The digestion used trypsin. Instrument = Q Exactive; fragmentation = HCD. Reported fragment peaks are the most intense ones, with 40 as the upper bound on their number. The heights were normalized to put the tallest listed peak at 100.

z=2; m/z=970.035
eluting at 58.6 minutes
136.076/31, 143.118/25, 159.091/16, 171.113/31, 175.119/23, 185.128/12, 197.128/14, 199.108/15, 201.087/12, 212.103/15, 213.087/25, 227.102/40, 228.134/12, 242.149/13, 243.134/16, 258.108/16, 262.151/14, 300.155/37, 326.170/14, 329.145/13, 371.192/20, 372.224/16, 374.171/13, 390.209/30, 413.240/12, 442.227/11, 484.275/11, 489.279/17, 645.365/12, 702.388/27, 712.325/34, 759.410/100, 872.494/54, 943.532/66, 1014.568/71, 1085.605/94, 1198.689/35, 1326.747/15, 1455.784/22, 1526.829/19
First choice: GIELAEQLAAALGGGVVGASR
Posterior probability: 0.99
Modifications: none | Theoretical neutral mass: 1938.0534 Da | Share of listed intensity explained: 78% | Bonds covered: 17 of 20 | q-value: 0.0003 | Order not fixed by the main ion series: G1-I2, G15-V16, G18-A19
Peak labels: 143.118 a_2 | 171.113 b_2 | 175.119 y_1 | 185.128 LA internal | 201.087 AE internal | 228.134 LGG internal | 242.149 QL internal | 243.134 IE internal | 258.108 EQ internal | 262.151 y_2 | 300.155 b_3 | 329.145 AEQ internal | 371.192 EQL internal | 390.209 y_4 | 413.240 b_4 | 442.227 LAEQ internal | 484.275 b_5 | 489.279 y_5 | 645.365 y_7 | 702.388 y_8 | 759.410 y_9 | 872.494 y_10 | 943.532 y_11 | 1014.568 y_12 | 1085.605 y_13 | 1198.689 y_14 | 1326.747 y_15 | 1455.784 y_16 | 1526.829 y_17